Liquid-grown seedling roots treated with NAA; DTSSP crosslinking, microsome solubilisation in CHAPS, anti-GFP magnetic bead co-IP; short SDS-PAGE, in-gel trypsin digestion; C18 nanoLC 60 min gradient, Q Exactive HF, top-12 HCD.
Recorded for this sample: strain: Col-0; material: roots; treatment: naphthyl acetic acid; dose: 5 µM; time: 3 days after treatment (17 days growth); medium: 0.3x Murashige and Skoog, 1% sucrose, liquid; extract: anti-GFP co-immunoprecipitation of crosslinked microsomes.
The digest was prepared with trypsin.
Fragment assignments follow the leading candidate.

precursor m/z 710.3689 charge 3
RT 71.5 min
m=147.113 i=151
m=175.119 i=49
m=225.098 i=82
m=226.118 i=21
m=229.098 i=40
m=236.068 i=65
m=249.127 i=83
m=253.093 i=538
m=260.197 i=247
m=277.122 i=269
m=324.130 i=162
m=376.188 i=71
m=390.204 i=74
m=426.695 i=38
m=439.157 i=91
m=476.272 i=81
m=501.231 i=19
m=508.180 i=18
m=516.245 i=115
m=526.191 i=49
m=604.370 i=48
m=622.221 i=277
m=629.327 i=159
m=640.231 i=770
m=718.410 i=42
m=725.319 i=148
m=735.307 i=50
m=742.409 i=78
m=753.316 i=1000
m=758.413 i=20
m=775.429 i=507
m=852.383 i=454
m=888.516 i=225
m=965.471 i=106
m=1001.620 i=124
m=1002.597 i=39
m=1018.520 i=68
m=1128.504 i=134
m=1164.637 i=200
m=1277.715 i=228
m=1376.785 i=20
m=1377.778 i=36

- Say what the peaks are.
  y1 +K at 147.113 | y2 +L at 260.197 | y4 +TD at 476.272 | y5 +K at 604.370 | y6 +N at 718.410 | y7 +G at 775.429 | y8 +I at 888.516 | y10 +M(diox)L at 1164.637 | y11 +I at 1277.715 | y12 +V at 1376.785 | b2 +DH at 253.093 | b3 +A at 324.130 | b4 +D at 439.157 | b5 +S at 526.191 | b6 +N at 640.231 | b7 +I at 753.316 | b8 +V at 852.383 | b8++ at 426.695 | b9 +I at 965.471 | b10 +M(diox) at 1128.504 | y7-NH3 at 758.413 | b5-H2O at 508.180 | b6-H2O at 622.221 | b7-H2O at 735.307 | a2 at 225.098 | a7 at 725.319 | IM(diox)-CO internal at 249.127 | IM(diox) internal at 277.122 | VIM(diox) internal at 376.188 | IM(diox)L internal at 390.204

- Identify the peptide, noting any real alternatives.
  DHADSNIVIM(diox)LIGNKTDLK (0.90)

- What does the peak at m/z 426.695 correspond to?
  Identity of m/z 426.695: b8++ - the first 8 residues (DHADSNIV), charge 2+.

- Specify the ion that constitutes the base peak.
  At m/z 753.316 the ion is b7, which denotes the first 7 residues (DHADSNI), charge 1+.

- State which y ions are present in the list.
  y1, y2, y4, y5, y6, y7, y8, y10, y11 and y12.